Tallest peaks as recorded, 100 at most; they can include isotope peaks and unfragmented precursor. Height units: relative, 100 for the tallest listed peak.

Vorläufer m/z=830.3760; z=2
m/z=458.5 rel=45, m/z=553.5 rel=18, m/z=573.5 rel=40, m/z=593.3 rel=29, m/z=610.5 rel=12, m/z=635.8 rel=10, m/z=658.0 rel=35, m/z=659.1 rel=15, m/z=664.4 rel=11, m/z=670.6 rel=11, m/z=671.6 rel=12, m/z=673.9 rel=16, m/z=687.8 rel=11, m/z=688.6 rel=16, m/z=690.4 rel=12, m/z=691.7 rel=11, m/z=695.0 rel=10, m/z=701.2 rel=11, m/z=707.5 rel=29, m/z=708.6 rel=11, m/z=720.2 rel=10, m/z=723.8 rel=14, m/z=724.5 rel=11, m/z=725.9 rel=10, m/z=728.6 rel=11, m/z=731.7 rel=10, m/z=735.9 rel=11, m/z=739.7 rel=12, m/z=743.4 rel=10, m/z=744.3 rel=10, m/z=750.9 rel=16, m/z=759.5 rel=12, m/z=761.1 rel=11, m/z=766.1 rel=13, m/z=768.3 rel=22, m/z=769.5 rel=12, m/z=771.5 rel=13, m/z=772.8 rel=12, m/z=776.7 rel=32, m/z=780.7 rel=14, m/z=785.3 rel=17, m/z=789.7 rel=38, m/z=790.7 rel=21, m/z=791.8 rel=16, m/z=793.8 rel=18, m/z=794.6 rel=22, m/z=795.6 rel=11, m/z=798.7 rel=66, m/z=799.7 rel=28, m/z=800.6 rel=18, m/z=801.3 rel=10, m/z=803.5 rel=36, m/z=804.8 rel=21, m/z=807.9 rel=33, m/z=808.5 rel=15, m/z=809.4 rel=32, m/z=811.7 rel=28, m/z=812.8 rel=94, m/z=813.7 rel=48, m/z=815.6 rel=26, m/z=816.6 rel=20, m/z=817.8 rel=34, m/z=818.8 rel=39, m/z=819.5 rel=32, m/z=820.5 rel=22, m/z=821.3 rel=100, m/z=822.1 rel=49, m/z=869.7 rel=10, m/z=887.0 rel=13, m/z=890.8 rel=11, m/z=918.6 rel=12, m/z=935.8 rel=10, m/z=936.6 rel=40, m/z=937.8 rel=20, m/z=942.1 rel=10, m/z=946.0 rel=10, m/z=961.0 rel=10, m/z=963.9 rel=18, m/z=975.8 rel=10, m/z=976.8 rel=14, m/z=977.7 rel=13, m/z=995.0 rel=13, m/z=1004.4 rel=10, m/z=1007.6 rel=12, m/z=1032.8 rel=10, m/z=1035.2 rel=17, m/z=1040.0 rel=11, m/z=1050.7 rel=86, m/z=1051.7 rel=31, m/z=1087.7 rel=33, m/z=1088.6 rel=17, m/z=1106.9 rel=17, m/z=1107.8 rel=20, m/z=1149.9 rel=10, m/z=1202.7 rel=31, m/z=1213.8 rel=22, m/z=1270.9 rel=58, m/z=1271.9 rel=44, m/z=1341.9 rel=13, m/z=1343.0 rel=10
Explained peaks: 458.5 (y4) | 573.5 (y5) | 688.6 (y6) | 936.6 (y8) | 1050.7 (y9) | 1213.8 (y10) | 1270.9 (y11) | 1341.9 (y12) | 728.6 (y13++) | 610.5 (b6) | 724.5 (b7) | 1087.7 (b10) | 1202.7 (b11) | 670.6 (y6-H2O) | 707.5 (b7-NH3) | 808.5 (b8-NH3) | 671.6 (y12++ or y6-NH3) | 821.3 (precursor-H2O++) | 708.6 (b7-NH3 13C) | 937.8 (y8 13C) | 1051.7 (y9 13C) | 1088.6 (b10 13C) | 1271.9 (y11 13C) | 1343.0 (y12 13C)
Ranking:
#1 FGNAGYNTM[+15.9949]DN[+0.9840]GLLR (prob. 98%)
Modifications: oxidation on M9 and deamidation on N11
Calculated monoisotopic mass: 1658.7359 Da
Error: +0.9 ppm
Bonds covered: 9 of 14
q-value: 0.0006
Precursor neutral mass: 1658.737 Da

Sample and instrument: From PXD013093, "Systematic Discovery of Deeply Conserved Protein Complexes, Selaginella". organism=Selaginella moellendorffii. Sample conditions: run type: fraction series; material: green tissue; extract: native protein extract, size exclusion chromatography; fraction: SEC fraction 26. Digested with trypsin. The instrument used was Orbitrap Fusion Lumos. Fragment masses are of low resolution, good to about 0.5 m/z.